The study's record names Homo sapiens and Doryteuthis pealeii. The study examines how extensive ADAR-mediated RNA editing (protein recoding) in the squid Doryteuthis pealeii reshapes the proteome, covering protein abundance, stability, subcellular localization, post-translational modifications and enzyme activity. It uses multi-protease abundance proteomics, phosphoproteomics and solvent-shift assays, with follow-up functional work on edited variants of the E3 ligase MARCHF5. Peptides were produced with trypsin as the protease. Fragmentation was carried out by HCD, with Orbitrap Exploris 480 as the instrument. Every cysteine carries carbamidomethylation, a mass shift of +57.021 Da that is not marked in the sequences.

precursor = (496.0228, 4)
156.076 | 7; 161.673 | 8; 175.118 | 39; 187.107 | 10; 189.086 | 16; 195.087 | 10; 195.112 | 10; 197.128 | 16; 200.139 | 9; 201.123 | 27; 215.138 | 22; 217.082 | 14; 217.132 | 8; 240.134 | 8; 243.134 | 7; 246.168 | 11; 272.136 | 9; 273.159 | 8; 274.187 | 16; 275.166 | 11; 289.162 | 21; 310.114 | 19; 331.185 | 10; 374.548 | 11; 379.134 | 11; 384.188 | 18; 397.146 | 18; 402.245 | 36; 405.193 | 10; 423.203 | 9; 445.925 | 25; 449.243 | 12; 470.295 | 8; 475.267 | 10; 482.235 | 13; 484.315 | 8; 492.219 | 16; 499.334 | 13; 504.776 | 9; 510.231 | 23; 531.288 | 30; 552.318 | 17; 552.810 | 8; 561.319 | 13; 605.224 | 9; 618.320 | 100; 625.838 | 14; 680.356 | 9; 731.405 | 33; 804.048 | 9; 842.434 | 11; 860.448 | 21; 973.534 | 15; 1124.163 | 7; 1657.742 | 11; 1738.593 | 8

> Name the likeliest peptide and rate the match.
HGDSLKEIKIEISELNR (almost certain)

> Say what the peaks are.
{"y5": 618.32, "y1": 175.12, "y3": 402.25, "y6": 731.41, "y4": 531.29, "int SL": 201.12, "b5": 510.23, "int EI-28": 215.14, "y7": 860.45, "y2": 289.16, "b3": 310.11, "b4": 397.15, "b7^2": 384.19, "b10-18^2": 552.32, "int SE-28": 189.09, "b5-18": 492.22, "y8": 973.53, "b11^2": 625.84, "int SE": 217.08, "b10^2": 561.32, "a5": 482.24, "y7-18": 842.43, "b10^3": 374.55, "b4-18": 379.13, "b2": 195.09, "y2-17": 272.14, "b9^2": 504.78, "int LKEI": 484.32, "b10-17^2": 552.81, "int EI": 243.13}

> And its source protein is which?
Keratin, type II cytoskeletal 2 epidermal (KRT2, P35908, Homo sapiens), residues 385 to 401.